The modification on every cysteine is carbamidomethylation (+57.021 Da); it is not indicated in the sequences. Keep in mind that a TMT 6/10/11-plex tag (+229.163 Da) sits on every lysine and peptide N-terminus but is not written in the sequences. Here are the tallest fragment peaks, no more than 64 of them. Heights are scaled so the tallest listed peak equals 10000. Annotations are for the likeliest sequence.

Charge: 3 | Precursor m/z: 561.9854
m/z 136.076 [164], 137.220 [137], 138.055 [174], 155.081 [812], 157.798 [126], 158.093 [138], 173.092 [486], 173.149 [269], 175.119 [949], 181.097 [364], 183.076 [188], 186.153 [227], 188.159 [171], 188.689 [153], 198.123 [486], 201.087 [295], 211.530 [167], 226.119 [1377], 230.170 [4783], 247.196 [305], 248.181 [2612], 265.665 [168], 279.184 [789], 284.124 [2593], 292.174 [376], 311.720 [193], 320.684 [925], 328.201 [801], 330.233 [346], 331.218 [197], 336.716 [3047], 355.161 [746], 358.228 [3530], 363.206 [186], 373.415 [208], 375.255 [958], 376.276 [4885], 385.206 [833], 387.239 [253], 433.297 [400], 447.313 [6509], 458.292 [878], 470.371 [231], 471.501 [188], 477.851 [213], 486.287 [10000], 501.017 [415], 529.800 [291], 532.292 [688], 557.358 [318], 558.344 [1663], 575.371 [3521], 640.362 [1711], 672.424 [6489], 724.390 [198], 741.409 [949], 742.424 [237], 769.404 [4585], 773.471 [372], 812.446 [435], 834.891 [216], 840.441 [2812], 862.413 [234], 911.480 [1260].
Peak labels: y1 +K at 376.276 | y2 +A at 447.313 | y3 +Q at 575.371 | y4 +P at 672.424 | y4++ at 336.716 | y5 +T at 773.471 | y5++ at 387.239 | b1 +Q at 358.228 | b2 +Q at 486.287 | b4 +PG at 640.362 | b5 +E at 769.404 | b6 +A at 840.441 | b7 +A at 911.480 | y3-H2O at 557.358 | y3-NH3 at 558.344 | y4-NH3++ at 328.201 | a1 at 330.233 | a2 at 458.292 | a5 at 741.409 | a6 at 812.446 | internal PG at 155.081 | internal AT at 173.092 | internal EA-H2O at 183.076 | internal QP-CO at 198.123 | internal EA at 201.087 | internal QP at 226.119 | internal PGE at 284.124 | internal PGEA at 355.161 | whole tag at 230.170
Best hit: QQPGEAATPQAK 99%
Modifications: only the fixed ones
Chemical formula: C67[13C]8H124N18[15N]2O23
Theoretical neutral mass: 1682.9357 Da
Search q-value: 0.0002
Measured neutral mass: 1682.934 Da

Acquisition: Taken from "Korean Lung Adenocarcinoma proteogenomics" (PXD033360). The sample originates from Homo sapiens. Experimental condition: material: lung tissue; clinical group: never-smoker lung adenocarcinoma without EGFR or ALK alteration; extract: tryptic peptides, high-pH reversed-phase fraction, global proteome; fraction: 4. The digestion used trypsin. MS2 spectra: HCD, acquired on Q Exactive.